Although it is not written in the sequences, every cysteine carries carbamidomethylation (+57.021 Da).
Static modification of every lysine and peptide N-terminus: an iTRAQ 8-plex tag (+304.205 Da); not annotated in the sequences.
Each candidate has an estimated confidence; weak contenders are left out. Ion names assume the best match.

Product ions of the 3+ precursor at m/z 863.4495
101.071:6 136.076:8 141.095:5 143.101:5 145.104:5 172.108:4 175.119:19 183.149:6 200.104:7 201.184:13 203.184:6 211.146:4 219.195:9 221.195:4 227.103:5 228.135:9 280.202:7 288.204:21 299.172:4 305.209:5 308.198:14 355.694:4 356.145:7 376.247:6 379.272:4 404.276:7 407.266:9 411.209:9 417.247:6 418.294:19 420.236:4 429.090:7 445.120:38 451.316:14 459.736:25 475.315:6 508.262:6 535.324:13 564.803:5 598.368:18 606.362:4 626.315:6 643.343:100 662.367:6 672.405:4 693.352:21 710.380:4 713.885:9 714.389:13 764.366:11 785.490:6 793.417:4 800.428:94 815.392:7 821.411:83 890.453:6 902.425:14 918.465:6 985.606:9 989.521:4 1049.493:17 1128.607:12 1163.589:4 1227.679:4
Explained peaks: y1 +R at 175.12, y2 +I at 288.20, y3 +E at 417.25, y5 +PE at 643.34, y7 +GD at 815.39, y8 +S at 902.43, y9 +F at 1049.49, b1 +L at 418.29, b3 +CD at 693.35, b4 +Q at 821.41, b5 +P at 918.47, b7 +PL at 1128.61, b8 +V at 1227.68, y5-NH3 at 626.32, a4 at 793.42, internal-QA-CO at 172.11, internal-PL-CO at 183.15, internal-QA at 200.10, internal-PL at 211.15, internal-PE at 227.10, internal-VQ at 228.14, internal-VQA at 299.17, internal-PPL at 308.20, internal-PEE at 356.15, internal-PPLV at 407.27, internal-PPLVQ at 535.32, internal-PPLVQA at 606.36, immonium Q at 101.07, tag ion at 305.21
Sequences that fit:
1) LCDQPPLVQAIFSGDPEEIR: 0.99
Calculated monoisotopic mass: 2587.3259 Da | Precursor mass error: +0.3 ppm | Bond coverage: 13 of 19 | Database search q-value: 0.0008 | Precursor neutral mass: 2587.327 Da | Order not fixed by the main ion series: C2-D3, P6-L7, Q9-I11, G14-D15, P16-E17

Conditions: This one is from Rattus rattus. Experimental condition: material: INS-1E insulinoma cells; strain: INS-1E. Protease: trypsin. Recorded with HCD fragmentation (instrument: LTQ Orbitrap Velos).